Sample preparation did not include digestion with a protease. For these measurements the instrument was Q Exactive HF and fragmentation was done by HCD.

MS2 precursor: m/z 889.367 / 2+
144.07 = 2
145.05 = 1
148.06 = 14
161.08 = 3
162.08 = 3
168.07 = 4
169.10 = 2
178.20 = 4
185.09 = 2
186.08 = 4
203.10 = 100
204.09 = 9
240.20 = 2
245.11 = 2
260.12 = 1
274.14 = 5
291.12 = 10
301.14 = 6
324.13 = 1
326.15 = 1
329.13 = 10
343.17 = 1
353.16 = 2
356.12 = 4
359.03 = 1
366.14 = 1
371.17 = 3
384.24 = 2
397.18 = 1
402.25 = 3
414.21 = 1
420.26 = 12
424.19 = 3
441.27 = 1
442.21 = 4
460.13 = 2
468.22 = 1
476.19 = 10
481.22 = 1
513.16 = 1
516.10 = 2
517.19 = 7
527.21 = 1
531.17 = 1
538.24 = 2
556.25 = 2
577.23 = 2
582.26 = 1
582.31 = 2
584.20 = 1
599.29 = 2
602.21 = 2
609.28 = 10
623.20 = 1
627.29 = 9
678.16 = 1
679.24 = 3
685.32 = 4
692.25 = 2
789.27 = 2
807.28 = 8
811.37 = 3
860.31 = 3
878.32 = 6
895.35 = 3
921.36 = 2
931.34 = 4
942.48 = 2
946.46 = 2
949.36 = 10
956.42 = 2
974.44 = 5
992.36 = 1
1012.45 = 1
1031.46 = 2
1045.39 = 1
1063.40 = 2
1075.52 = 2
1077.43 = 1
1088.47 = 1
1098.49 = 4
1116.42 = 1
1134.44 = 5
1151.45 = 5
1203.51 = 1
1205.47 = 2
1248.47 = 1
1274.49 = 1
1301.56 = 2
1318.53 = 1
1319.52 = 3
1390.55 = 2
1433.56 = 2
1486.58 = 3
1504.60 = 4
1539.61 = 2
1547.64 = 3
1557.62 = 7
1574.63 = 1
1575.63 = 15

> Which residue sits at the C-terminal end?
Serine, symbol S.

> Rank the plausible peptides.
GGAGGAAGGAPSYGGDDDAAPS
Conf.: almost certain, 99%
Other contenders: none found

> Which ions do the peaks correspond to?
ion	m/z
internal AP	169.10
y2-18	185.09
y2	203.10
y3	274.14
a6	343.17
b6-18	353.16
b6	371.17
a7	414.21
b7-18	424.19
b7	442.21
b8-18	481.22
b9-18	538.24
b9	556.25
internal PSYGGD	577.23
a10	599.29
b10-18	609.28
b10	627.29
b12	811.37
y10-18	949.36
b13-18	956.42
b13	974.44
b14	1031.46
b15	1088.47
y12	1151.45
b16	1203.51
b17	1318.53
b18	1433.56
b19-18	1486.58
b19	1504.60
a20	1547.64
b20-18	1557.62
y19-18	1574.63
b20	1575.63